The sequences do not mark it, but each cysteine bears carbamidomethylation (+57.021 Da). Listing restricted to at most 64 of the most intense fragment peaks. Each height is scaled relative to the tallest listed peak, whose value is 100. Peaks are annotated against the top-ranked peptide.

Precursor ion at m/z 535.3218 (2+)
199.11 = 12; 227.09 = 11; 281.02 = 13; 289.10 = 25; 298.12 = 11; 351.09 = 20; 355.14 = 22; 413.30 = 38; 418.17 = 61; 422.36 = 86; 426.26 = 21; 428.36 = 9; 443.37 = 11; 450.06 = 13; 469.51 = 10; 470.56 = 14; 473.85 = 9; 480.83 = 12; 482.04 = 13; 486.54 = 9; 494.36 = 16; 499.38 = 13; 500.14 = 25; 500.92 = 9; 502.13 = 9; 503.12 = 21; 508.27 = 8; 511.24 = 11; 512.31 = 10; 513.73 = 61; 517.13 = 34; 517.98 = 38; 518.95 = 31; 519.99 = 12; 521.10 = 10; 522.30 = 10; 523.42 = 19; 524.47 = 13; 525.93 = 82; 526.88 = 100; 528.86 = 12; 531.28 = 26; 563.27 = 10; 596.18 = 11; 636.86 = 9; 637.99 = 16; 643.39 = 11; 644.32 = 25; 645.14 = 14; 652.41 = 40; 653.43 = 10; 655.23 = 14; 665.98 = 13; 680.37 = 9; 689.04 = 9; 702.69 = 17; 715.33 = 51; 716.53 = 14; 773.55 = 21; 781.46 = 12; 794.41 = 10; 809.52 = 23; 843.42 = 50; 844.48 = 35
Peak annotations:
mz,ion
422.36,y7^2+
525.93,precursor-18^2+
418.17,y3
715.33,y6
843.42,y7
652.41,b6
844.48,y7 M+1
531.28,y4
644.32,y5
289.10,y2
355.14,b3
426.26,b4
716.53,y6 M+1
645.14,y5 M+1
781.46,b7
199.11,a2
227.09,b2
522.30,b5-17
653.43,b6 M+1
Peptide call: LLQALIENR, 0.99
Molecular formula: C47H84N14O14
Precursor mass error: -0.1 ppm
Observed mass: 1068.629 Da
Residues the ladder does not order: N8-R9

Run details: Only two runs are present: one labelled as a control and one labelled 'PDSSalt', probably a salt treatment or a different sample type. Peptides were generated by digestion with trypsin. These are CID spectra. Low-resolution MS/MS; allow 0.5 m/z on fragment masses.